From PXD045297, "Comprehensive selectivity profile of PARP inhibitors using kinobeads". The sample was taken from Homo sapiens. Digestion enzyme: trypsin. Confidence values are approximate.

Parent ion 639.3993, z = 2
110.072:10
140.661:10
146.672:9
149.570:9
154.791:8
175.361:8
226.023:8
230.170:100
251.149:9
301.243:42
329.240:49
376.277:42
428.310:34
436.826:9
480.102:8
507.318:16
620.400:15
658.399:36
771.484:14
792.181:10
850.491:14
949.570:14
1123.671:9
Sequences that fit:
1) [+229.1629]-VVTELMK[+229.1629]: confident, 99%
Molecular formula: C52[13C]8H106N10[15N]2O15S
Matched intensity: 78%
Bond coverage: 5 of 6
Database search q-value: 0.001
Taxon: Homo sapiens
Peptide ends: one end was not made by the enzyme
Order not shown by the fragments: T3-E4
Interpreted peaks:
  230.17 intact tag
  301.24 a(1)
  329.24 b(1)
  376.28 y(1)
  428.31 b(2)
  507.32 y(2)
  620.40 y(3)
  658.40 b(4)
  771.48 b(5)
  850.49 y(5)
  949.57 y(6)